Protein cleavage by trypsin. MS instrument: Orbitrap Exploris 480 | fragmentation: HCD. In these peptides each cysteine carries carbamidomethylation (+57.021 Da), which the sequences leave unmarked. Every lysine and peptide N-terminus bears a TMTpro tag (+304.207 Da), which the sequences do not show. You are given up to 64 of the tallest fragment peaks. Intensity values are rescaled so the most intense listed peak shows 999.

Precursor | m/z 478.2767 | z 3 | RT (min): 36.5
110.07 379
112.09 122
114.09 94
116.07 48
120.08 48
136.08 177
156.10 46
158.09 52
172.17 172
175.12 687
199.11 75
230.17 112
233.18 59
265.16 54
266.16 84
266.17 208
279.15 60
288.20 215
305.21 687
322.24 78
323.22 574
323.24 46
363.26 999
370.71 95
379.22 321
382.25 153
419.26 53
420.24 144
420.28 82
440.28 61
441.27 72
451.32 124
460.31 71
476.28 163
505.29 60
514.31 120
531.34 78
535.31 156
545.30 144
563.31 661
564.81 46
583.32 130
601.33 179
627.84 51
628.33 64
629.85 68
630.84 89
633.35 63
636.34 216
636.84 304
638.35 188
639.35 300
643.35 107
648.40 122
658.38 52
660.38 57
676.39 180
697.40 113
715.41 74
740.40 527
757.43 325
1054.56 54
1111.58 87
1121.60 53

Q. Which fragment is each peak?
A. 112.09 = imm(R-NH3), 158.09 = y1-NH3+, 175.12 = y1+, 266.17 = y4++, 305.21 = tag ion, 370.71 = y6-NH3++, 379.22 = y6++, 419.26 = b2+, 476.28 = b3+, 514.31 = y4-NH3+, 531.34 = y4+, 535.31 = a4+, 545.30 = b4-H2O+, 563.31 = b4+, 583.32 = internal PESLR, 629.85 = b10++, 643.35 = y5-NH3+, 648.40 = a5+, 658.38 = b5-H2O+, 660.38 = y5+, 676.39 = b5+, 740.40 = y6-NH3+, 757.43 = y6+, 1054.56 = y10-NH3+

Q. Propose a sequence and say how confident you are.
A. GGGSLPESLRR
Assignment confidence: 99%

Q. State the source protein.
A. UDP-glucose 4-epimerase (GALE, Q14376), residues 41 to 51.

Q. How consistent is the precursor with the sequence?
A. The error is -2.5 ppm, given a calculated m/z of 478.2779.

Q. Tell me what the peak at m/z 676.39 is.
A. m/z 676.39 = b5+; the first 5 residues (GGGSL), charge 1+.